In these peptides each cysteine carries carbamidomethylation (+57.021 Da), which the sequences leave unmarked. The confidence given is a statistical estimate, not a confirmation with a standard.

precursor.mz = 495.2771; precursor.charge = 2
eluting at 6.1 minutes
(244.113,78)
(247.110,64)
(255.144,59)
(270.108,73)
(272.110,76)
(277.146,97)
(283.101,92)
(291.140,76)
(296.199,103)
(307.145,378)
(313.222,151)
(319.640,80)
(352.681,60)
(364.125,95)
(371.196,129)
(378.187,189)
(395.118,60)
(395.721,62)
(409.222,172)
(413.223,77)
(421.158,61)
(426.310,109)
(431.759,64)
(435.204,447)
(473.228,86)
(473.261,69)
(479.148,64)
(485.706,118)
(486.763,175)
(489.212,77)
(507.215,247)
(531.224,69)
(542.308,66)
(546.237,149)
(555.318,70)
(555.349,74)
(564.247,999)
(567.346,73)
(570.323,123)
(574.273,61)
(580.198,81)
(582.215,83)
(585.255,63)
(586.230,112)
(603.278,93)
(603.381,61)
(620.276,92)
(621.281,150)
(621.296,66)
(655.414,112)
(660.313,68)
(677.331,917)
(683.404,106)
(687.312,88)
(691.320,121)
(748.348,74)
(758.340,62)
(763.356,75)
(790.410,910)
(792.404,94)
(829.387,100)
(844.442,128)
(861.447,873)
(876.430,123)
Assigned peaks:
  307.145 y2
  378.187 y3
  435.204 y4
  564.247 y5
  677.331 y6
  790.410 y7
  861.447 y8
  313.222 b3
  426.310 b4
  555.349 b5
  683.404 b7
  546.237 y5-H2O
  660.313 y6-NH3
  296.199 b3-NH3
  413.223 b8-H2O²⁺
  655.414 a7
  486.763 p-NH3²⁺
  371.196 int. IEGA
Top hit: KAIIEGACK
Match confidence: 99%
Other possibilities: none found
Mass error: +2.1 ppm
Bonds covered: 7 of 8
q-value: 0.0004
Precursor neutral mass: 988.540 Da

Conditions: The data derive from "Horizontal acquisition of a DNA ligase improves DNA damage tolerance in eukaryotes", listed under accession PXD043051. The sample was sourced from Adineta vaga. The proteins were cleaved with trypsin. The instrument used was timsTOF Pro.